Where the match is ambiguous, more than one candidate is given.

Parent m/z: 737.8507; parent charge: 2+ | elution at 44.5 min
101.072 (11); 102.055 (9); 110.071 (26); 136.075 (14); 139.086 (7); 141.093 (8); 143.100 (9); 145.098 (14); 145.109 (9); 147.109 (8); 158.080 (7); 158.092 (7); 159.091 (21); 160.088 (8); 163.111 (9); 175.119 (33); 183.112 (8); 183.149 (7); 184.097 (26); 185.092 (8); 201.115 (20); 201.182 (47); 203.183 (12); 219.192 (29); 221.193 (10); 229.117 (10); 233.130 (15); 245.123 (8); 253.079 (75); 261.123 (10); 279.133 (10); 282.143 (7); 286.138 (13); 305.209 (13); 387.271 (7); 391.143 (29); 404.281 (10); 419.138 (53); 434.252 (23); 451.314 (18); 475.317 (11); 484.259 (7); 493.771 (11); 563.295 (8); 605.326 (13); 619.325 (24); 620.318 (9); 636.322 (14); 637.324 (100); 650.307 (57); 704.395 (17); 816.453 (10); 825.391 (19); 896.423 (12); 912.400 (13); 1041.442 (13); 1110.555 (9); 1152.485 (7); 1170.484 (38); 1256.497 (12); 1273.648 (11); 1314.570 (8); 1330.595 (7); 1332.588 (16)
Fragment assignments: y1 +R 175.119; y5 650.307; y7 +FD 912.400; y8 +E 1041.442; b1 +[iTRAQ8plex]-E 434.252; b2 +E 563.295; b4 +FD 825.391; b5 +A 896.423; y1-NH3 158.092; y2-NH3 245.123; E immonium 102.055; W immonium 159.091; tag ion 305.209
Sequence: [iTRAQ8plex]-EEFDAWMSR
Assignment confidence: 0.99
Elemental formula: C58[13C]7H95N16[15N]O20S
Error: +0.2 ppm
Share of listed intensity explained: 21%
Observed mass: 1473.687 Da

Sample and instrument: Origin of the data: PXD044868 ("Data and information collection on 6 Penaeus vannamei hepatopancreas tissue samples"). The sample derives from Penaeus vannamei. Sample details: material: hepatopancreas; treatment: white spot syndrome virus infection; time: 12 h post infection. Digest: trypsin. The data come from Q Exactive HF.